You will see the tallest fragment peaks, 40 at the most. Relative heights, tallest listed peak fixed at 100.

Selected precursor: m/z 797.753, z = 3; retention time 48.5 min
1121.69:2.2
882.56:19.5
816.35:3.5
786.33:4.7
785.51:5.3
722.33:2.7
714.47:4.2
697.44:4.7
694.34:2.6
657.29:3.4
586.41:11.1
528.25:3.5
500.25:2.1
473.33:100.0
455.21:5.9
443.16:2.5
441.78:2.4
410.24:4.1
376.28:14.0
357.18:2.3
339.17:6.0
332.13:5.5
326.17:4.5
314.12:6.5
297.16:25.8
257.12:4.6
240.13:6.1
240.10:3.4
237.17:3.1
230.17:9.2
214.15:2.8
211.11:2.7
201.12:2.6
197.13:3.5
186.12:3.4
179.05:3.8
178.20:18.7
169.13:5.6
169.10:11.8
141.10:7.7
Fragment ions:
y1 +K(+229.16): 376.28
y2 +P: 473.33
y2^2: 237.17
y3 +L: 586.41
y4 +Q: 714.47
y5 +A: 785.51
y6 +P: 882.56
y6^2: 441.78
y9 +PAA: 1121.69
b3 +EVQ: 357.18
b7: 816.35
y4-17: 697.44
b2-18: 211.11
b3-18: 339.17
a2: 201.12
int(PA-28): 141.10
int(PA): 169.10
int(PV-28): 169.13
int(PV): 197.13
int(PAA): 240.13
int(QQ): 257.12
int(PAQ): 297.16
int(PSM(+15.99)-18): 314.12
int(PVE): 326.17
int(PSM(+15.99)): 332.13
int(PAQL): 410.24
int(PVEE): 455.21
int(PSM(+15.99)PV): 528.25
int(PSM(+15.99)PVE): 657.29
tag ion: 230.17
Possible sequences: {"EVQQPSM(+15.99)PVEEPAAPAQLPK(+229.16)": "strong, 85%"}
Modifications: oxidation on M7 and a TMT 6/10/11-plex tag on K20
Theoretical neutral mass: 2390.2355 Da
Bond coverage: 9 of 19
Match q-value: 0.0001
Protein's organism: Mus musculus
Neutral mass: 2390.237 Da

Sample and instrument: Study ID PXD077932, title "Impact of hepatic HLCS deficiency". The sample is from Mus musculus. Recorded for this sample: run type: fraction series; material: liver; genotype: Hlcs floxed; time: 24 h fasted; tmt mix: eGFP-injected control and iCre-injected Hlcs liver knockout; fraction: 8. Protein cleavage by trypsin. Instrument used: Orbitrap Fusion Lumos. Fragmentation used: HCD.